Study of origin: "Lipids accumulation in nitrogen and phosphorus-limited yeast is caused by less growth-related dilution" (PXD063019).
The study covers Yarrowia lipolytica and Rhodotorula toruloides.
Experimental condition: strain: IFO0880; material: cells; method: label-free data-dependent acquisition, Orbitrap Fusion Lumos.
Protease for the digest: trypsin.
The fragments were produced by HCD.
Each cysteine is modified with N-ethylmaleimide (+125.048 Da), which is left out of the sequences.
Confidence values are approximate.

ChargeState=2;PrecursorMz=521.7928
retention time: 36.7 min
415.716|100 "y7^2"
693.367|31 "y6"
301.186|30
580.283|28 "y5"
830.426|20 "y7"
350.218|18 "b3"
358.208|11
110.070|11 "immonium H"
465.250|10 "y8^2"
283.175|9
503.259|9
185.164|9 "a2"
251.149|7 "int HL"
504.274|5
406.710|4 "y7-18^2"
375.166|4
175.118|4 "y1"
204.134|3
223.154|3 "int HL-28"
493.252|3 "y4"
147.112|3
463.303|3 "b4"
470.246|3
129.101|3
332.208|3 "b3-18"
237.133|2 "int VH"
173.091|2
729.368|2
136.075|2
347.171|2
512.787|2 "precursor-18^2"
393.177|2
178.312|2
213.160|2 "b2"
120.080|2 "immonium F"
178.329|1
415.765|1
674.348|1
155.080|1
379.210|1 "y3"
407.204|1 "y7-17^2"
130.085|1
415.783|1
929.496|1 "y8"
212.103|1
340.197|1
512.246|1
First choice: LVHLSNGFR
Chance of being right: 0.99
Calculated mass: 1041.5720 Da; Error: -0.9 ppm; Explained intensity: 72%; Order not shown by the fragments: G7-F8